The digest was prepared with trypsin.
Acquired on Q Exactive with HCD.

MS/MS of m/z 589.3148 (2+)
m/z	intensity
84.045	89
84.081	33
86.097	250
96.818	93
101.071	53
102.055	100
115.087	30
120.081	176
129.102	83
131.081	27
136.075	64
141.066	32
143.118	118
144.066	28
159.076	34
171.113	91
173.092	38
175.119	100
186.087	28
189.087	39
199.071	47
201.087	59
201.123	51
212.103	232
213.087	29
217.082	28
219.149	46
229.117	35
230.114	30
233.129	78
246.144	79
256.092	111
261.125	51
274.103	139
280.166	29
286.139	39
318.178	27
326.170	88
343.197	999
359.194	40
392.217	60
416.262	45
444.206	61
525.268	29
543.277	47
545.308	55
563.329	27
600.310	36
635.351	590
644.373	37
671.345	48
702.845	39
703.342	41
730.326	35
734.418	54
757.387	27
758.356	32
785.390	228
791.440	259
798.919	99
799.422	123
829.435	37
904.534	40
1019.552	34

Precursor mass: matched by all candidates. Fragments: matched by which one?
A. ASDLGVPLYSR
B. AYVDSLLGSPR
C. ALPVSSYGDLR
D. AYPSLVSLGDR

Select A (ASDLGVPLYSR). How many b and y ions match? 10 for A, 1 for B, 1 for C and 1 for D.

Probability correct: 0.99
Peak identities:
86.097 → imm(L/I)
131.081 → a2
136.075 → imm(Y)
141.066 → b2-18
159.076 → b2
175.119 → y1
256.092 → b3-18
274.103 → b3
286.139 → internal DLG
318.178 → y5(2+)
444.206 → b5
525.268 → b6-18
543.277 → b6
635.351 → y5
734.418 → y6
791.440 → y7
1019.552 → y9